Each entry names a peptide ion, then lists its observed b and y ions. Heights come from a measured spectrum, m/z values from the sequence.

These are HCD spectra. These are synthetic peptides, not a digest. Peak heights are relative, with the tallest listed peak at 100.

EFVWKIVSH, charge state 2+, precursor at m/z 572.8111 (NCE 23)
156.077	68	y1
243.109	52	y2
277.118	86	b2
292.182	1	y5^2
342.177	20	y3
376.187	40	b3
385.221	18	y6^2
434.756	63	y7^2
455.261	30	y4
508.290	37	y8^2
562.266	16	b4
583.356	58	y5
690.361	4	b5
769.436	100	y6
803.445	11	b6
868.504	47	y7
902.513	20	b7
989.545	20	b8
1015.572	1	y8

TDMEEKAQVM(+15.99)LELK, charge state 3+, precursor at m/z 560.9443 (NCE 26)
147.113	17	y1
217.082	53	b2
260.197	13	y2
389.239	3	y3
502.324	5	y4
538.313	10	y9^2
602.834	23	y10^2
649.359	18	y5
667.355	21	y11^2
732.875	100	y12^2
748.427	13	y6
790.389	32	y13^2
876.486	5	y7
947.523	4	y8

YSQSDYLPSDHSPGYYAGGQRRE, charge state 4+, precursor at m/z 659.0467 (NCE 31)
251.103	12	b2
304.162	1	y2
379.161	2	b3
387.204	1	y7^2
418.539	1	y11^3
466.193	2	b4
468.736	1	y8^2
493.236	3	y13^3
531.578	1	y14^3
550.268	1	y9^2
560.589	4	y15^3
578.778	1	y10^2
581.220	3	b5
592.940	77	y16^3
627.305	27	y11^2
630.634	15	y17^3
670.821	16	y12^2
684.989	4	y18^3
723.331	5	y19^3
739.350	32	y13^2
744.284	1	b6
752.342	13	y20^3
795.028	2	y21^3
796.864	5	y14^2
824.039	3	y22^3
840.380	9	y15^2
857.368	1	b7
888.906	100	y16^2
936.465	1	y8
945.448	8	y17^2
1026.980	4	y18^2
1084.493	2	y19^2
1128.009	5	y20^2
1253.602	1	y11

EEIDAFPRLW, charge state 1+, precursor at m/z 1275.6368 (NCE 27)
558.241	2	b5
571.335	8	y4
705.309	3	b6
718.404	3	y5
789.441	100	y6
958.463	8	b8
1017.552	17	y8
1146.594	8	y9

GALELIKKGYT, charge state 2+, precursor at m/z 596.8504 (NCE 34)
120.066	18	y1
129.066	19	b2
242.150	100	b3
283.129	12	y2
340.150	1	y3
371.193	61	b4
411.758	21	y7^2
455.790	3	b9^2
468.245	75	y4
476.279	25	y8^2
484.277	25	b5
532.821	40	y9^2
537.321	7	b10^2
568.340	7	y10^2
596.340	67	y5
597.361	51	b6
709.424	48	y6
822.508	39	y7
853.551	3	b8
910.572	4	b9
951.551	25	y8
1064.635	5	y9
1073.635	2	b10

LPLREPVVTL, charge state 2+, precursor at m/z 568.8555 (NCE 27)
132.102	8	y1
211.144	4	b2
233.150	73	y2
332.218	6	y3
353.716	2	b6^2
403.250	12	b7^2
452.784	17	b8^2
480.329	2	b4
503.308	21	b9^2
512.313	11	y9^2
528.339	2	y5
609.372	4	b5
706.425	1	b6
805.493	43	b7
813.483	2	y7
904.561	100	b8
926.567	5	y8
1005.609	13	b9
1023.620	6	y9

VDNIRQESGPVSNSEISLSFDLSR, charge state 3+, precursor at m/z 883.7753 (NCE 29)
175.119	5	y1
215.103	4	b2
262.151	6	y2
329.146	7	b3
375.235	17	y3
442.230	2	b4
490.262	8	y4
500.246	3	b9^2
548.773	10	b10^2
598.331	12	b5
637.330	19	y5
641.823	5	b12^2
698.844	3	b13^2
724.362	56	y6
726.389	8	b6
742.360	8	b14^2
806.882	3	b15^2
825.920	3	y15^2
837.446	29	y7
854.431	2	y16^2
855.432	19	b7
863.424	3	b16^2
897.947	2	y17^2
924.479	100	y8
942.464	16	b8
963.482	1	b18^2
999.485	32	b9
1037.563	45	y9
1096.538	4	b10
1104.548	3	y20^2
1166.605	19	y10
1195.607	35	b11
1218.112	2	y22^2
1253.637	17	y11
1282.639	9	b12
1367.680	10	y12
1396.682	5	b13
1454.712	15	y13
1553.781	1	y14
1612.756	5	b15

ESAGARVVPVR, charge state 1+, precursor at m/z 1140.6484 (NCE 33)
175.119	18	y1
371.240	15	y3
569.377	15	y5
572.279	31	b6
770.416	38	b8
966.537	100	b10
1011.606	34	y10

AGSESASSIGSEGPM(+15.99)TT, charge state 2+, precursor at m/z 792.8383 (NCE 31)
221.113	52	y2
345.140	42	b4
432.173	27	b5
465.201	100	y4
503.210	20	b6
522.223	79	y5
590.242	31	b7
795.319	33	y8

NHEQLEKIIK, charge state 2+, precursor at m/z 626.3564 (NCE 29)
147.113	100	y1
252.109	54	b2
260.197	36	y2
381.152	22	b3
496.762	27	b8^2
509.210	6	b4
569.335	39	y9^2
622.294	32	b5
751.337	15	b6
871.561	17	y7
879.432	6	b7
992.516	8	b8
1000.604	52	y8

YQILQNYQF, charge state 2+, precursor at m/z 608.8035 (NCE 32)
166.086	85	y1
292.129	100	b2
294.145	15	y2
405.213	59	b3
457.208	9	y3
518.297	26	b4
646.356	14	b5
760.399	23	b6
923.462	8	b7